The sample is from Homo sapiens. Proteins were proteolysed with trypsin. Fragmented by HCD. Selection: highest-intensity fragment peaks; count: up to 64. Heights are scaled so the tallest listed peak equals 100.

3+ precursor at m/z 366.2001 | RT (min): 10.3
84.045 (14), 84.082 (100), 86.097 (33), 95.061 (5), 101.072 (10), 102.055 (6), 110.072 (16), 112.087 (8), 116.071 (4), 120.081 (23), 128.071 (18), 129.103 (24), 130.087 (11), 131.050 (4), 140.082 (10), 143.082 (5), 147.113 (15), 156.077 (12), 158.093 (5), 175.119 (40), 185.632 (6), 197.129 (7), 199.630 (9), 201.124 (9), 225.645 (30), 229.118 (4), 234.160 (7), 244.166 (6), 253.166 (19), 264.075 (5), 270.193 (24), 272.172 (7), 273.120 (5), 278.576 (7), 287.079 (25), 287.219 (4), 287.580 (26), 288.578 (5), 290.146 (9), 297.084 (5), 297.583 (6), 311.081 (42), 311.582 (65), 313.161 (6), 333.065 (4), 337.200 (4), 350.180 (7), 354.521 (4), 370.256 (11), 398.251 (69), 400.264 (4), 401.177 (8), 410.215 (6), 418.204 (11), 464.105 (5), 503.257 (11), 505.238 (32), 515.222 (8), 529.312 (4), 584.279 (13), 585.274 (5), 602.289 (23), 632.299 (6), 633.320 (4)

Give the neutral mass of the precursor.
With 1.00728 as the proton mass, (m/z − 1.00728) × 3 = 1095.578 Da.

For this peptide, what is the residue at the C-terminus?
Arginine (R)

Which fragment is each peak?
398.251 -> b3 | 175.119 -> y1 | 86.097 -> imm. L/I | 505.238 -> y4 | 270.193 -> b2 | 602.289 -> y5 | 253.166 -> b2-NH3 | 84.045 -> imm. Q-NH3 | 584.279 -> y5-H2O | 418.204 -> y3 | 370.256 -> a3 | 101.072 -> imm. Q | 199.630 -> b3++ | 290.146 -> y2 | 112.087 -> imm. R-NH3 | 401.177 -> y3-NH3 | 158.093 -> y1-NH3 | 273.120 -> y2-NH3

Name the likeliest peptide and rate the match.
LRQPPSQDR - 0.99

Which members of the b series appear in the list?
b2 and b3.

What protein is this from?
CUGBP Elav-like family member 4 (CELF4, Q9BZC1), residues 144 to 152.

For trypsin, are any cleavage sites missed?
1 (after R2).